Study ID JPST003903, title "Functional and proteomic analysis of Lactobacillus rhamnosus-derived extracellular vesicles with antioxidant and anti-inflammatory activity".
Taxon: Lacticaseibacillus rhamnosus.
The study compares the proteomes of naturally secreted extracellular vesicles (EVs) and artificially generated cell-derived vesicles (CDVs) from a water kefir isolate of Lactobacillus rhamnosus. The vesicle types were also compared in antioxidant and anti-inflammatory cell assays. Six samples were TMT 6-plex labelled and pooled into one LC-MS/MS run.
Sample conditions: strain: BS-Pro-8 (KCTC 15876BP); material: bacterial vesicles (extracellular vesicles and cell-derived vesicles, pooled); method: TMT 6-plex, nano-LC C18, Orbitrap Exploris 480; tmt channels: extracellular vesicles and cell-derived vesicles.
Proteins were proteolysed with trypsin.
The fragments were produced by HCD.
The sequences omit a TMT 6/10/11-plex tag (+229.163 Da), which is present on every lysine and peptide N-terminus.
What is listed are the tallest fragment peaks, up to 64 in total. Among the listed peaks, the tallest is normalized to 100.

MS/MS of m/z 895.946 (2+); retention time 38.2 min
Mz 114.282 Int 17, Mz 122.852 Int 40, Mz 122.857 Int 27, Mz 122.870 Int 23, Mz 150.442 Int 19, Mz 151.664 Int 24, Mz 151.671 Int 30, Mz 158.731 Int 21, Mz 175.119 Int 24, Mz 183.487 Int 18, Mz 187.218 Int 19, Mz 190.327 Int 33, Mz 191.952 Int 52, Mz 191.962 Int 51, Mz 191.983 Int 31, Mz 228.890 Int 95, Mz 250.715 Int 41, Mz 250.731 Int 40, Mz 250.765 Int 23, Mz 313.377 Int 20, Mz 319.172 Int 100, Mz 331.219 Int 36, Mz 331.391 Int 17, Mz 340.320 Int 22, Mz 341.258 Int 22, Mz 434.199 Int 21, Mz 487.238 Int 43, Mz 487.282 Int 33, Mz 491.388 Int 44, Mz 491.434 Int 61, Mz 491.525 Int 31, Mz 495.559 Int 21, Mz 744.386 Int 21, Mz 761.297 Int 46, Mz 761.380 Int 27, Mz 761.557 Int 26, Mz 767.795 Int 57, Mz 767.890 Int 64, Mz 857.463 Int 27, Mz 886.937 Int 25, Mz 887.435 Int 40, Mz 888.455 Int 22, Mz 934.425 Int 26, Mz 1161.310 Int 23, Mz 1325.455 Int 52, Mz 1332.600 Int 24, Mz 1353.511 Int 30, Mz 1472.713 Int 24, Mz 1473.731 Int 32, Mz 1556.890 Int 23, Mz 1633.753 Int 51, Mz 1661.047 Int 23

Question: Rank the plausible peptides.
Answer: TQNGNLAQTAEDGSR (near certain)

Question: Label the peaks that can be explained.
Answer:
  175.119 y1
  319.172 y3
  331.219 b1
  434.199 y4
  744.386 b5
  857.463 b6
  886.937 parent-H2O^2
  887.435 parent-NH3^2
  934.425 y9
  1332.600 y13
  1472.713 b12

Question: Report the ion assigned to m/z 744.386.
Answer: At m/z 744.386 the ion is b5, which denotes the first 5 residues (TQNGN), charge 1+.

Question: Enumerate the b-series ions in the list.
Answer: b1, b5, b6 and b12.

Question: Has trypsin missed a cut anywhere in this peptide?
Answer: None present.

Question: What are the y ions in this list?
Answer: y1, y3, y4, y9 and y13.